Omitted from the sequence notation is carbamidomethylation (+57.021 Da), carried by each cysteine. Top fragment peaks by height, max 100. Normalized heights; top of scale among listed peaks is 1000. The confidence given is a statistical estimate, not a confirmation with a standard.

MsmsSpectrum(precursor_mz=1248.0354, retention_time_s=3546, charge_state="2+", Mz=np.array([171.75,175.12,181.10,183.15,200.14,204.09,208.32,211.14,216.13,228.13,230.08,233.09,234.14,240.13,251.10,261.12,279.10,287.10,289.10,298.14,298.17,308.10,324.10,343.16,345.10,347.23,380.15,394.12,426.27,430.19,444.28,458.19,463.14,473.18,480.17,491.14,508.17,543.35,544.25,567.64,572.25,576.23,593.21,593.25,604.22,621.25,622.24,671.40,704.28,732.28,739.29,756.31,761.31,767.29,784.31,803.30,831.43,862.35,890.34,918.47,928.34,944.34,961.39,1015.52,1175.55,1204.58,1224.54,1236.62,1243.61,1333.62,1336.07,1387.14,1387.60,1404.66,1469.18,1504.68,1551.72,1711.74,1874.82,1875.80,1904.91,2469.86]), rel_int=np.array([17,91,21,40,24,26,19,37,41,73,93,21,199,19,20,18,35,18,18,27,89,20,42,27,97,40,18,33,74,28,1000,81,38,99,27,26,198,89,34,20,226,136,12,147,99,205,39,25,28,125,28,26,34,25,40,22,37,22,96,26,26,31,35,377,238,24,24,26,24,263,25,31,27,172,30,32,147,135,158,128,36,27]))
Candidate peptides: {"YDDNIYCFASACPSCQVPLSK": "99%"}
Modifications: only the fixed ones
Molecular formula: C107H159N27O36S3
Calculated mass: 2494.0603 Da
Explained intensity: 77%
Backbone bonds with an ion: 17 of 20
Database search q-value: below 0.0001
Protein's organism: Phaeodactylum tricornutum
Residues the ladder does not order: Y1-D2, S10-A11, S20-K21
Labelled peaks:
  183.15 int. PL-CO
  200.14 int. NI-CO
  211.14 int. PL
  216.13 y2-H2O
  228.13 int. NI
  230.08 int. DN
  234.14 y2
  251.10 a2
  279.10 b2
  289.10 int. CQ
  298.17 int. PLS
  308.10 int. CF
  324.10 int. YC
  343.16 int. DNI
  345.10 int. DDN
  347.23 y3
  394.12 b3
  426.27 y4-H2O
  444.28 y4
  458.19 int. DDNI
  473.18 int. PSCQ
  491.14 b4-NH3
  508.17 b4
  543.35 y5
  572.25 int. PSCQV
  593.25 a5
  604.22 b5-NH3
  621.25 b5
  671.40 y6
  756.31 a6
  767.29 b6-NH3
  784.31 b6
  831.43 y7
  918.47 y8
  944.34 b7
  1015.52 y9
  1175.55 y10
  1333.62 y12
  1404.66 y13
  1551.72 y14
  1711.74 y15
  1874.82 y16

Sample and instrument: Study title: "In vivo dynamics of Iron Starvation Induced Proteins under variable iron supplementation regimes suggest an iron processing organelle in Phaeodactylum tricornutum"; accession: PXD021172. The sample was sourced from Phaeodactylum tricornutum. Sample conditions: material: cells. Proteolysis was carried out with trypsin. Data were collected on Q Exactive Plus.